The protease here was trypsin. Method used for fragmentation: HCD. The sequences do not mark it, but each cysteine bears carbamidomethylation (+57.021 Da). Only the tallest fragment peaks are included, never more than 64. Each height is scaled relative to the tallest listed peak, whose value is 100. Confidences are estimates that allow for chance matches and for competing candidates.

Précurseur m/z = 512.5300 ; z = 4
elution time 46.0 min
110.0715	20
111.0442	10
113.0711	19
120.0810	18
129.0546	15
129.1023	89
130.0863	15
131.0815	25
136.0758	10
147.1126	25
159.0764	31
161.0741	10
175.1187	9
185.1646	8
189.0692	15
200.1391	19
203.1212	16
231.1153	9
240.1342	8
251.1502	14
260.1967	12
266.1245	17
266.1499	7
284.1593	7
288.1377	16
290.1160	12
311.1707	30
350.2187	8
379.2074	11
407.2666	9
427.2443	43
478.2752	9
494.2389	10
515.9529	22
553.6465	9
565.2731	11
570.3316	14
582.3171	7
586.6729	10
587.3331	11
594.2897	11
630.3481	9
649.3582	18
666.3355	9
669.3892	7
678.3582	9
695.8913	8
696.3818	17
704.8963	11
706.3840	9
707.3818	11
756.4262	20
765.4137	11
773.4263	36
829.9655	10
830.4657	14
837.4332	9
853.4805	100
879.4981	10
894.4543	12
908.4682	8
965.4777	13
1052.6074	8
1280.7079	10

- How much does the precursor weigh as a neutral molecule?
  2046.091 Da. Working: subtract the proton mass 1.00728 from the m/z, then multiply by 4.

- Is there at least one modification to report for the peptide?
  No reportable modification.

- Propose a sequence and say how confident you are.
    TGMVIHQVEAKPSVYFIK (high, 99%)

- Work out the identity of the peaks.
  Imm-H 110.0715, Imm-F 120.0810, y1-H2O 129.1023, y1-NH3 130.0863, a2 131.0815, Imm-Y 136.0758, y1 147.1126, b2 159.0764, int(GM-CO) 161.0741, int(GM) 189.0692, int(AK) 200.1391, int(MV-CO) 203.1212, int(MV) 231.1153, int(IH) 251.1502, y2 260.1967, int(HQ) 266.1245, int(PSV-H2O) 266.1499, int(PSV) 284.1593, int(GMV) 288.1377, b3 290.1160, int(VIH) 350.2187, int(IHQ) 379.2074, y3 407.2666, y7²⁺ 427.2443, int(VIHQ) 478.2752, int(HQVE) 494.2389, y13³⁺ 515.9529, y14³⁺ 553.6465, y4 570.3316, y10-H2O²⁺ 582.3171, y15³⁺ 586.6729, int(PSVYF) 594.2897, y16³⁺ 630.3481, y17³⁺ 649.3582, y5 669.3892, y12-H2O²⁺ 695.8913, y12-NH3²⁺ 696.3818, y12²⁺ 704.8963, y6 756.4262, y13²⁺ 773.4263, y14²⁺ 829.9655, y14²⁺ isotope 830.4657, y7 853.4805, y15²⁺ 879.4981, b16²⁺ 894.4543, y9 1052.6074, y11 1280.7079

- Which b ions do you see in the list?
  b2, b3 and b16.

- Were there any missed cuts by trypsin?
  No missed sites.